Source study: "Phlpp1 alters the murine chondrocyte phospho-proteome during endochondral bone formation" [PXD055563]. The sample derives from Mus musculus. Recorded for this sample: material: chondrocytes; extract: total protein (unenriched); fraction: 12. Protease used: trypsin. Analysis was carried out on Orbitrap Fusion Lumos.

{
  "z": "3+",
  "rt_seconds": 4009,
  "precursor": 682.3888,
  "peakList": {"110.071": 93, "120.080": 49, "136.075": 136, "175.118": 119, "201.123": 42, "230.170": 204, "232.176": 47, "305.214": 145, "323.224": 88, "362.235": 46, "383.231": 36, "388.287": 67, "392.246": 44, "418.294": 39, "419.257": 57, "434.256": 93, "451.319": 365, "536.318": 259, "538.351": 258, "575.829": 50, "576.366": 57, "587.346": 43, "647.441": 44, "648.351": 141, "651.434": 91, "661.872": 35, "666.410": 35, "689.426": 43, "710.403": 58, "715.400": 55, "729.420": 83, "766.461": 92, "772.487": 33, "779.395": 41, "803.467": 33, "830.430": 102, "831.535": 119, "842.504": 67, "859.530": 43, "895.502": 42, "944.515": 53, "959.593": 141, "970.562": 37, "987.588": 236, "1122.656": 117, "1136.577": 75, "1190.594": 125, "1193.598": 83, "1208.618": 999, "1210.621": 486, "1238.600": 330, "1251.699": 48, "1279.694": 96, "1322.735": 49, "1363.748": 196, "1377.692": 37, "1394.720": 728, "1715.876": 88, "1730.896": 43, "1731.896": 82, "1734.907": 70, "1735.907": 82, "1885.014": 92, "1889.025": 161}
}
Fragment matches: 451.319 is y1 +K[TMTpro], 538.351 is y2 +S, 651.434 is y3 +I, 766.461 is y4 +D, 895.502 is y5 +E, 689.426 is b3 +[TMTpro]-RVE, 859.530 is b5 +GI, 987.588 is b6 +Q, 575.829 is b7^2 +Y, 1279.694 is b8 +E, 1394.720 is b9 +D, 729.420 is b4-17, 842.504 is b5-17, 970.562 is b6-17, 1377.692 is b9-17, 831.535 is a5, 959.593 is a6, 1251.699 is a8, 136.075 is Y immonium, 305.214 is cleaved tag
Best match: [TMTpro]-RVEGIQYEDISK[TMTpro]
Confidence: very high, 99%
Calculated monoisotopic mass: 2044.1450 Da | Mass error: -0.2 ppm | Explained intensity: 36% | Bonds covered: 8 of 11 | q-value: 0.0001 | Protein match: DNA/RNA-binding protein KIN17 (Kin, Q8K339) | Protein positions: 378-389 | Taxon: Mus musculus | Observed mass: 2044.145 Da | Residues the ladder does not order: R1-E3, G4-I5
Further peaks fit a co-eluting peptide: [TMTpro]-GGPAQDLTFR (2+), giving 175.118 is y1, 419.257 is b2, 536.318 is y4, 587.346 is b4, 715.400 is b5, 830.430 is b6